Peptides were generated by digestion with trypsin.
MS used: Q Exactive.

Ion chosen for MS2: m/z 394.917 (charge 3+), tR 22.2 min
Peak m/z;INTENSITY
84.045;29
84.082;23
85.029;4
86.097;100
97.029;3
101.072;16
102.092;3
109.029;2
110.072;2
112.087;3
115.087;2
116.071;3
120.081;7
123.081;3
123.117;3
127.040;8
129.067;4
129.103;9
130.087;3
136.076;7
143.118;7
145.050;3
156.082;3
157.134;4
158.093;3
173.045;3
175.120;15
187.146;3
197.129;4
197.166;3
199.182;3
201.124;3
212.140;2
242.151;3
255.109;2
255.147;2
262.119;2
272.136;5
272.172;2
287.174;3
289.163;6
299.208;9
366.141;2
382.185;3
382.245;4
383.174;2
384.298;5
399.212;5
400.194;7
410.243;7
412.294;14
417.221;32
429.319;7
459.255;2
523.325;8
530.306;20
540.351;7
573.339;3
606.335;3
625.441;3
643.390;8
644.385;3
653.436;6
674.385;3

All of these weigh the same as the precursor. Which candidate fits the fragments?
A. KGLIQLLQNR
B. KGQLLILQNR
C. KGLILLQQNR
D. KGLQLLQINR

A, i.e. KGLIQLLQNR.

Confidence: 99%
Fragment annotation:
175.120 y1
289.163 y2
417.221 y3
530.306 y4
643.390 y5
299.208 b3
412.294 b4
540.351 b5
653.436 b6
158.093 y1-NH3
272.136 y2-NH3
399.212 y3-H2O
400.194 y3-NH3
523.325 b5-NH3
384.298 a4
625.441 a6
242.151 internal IQ
84.045 imm. Q-NH3
84.082 imm. K-NH3
86.097 imm. L/I
101.072 imm. Q
112.087 imm. R-NH3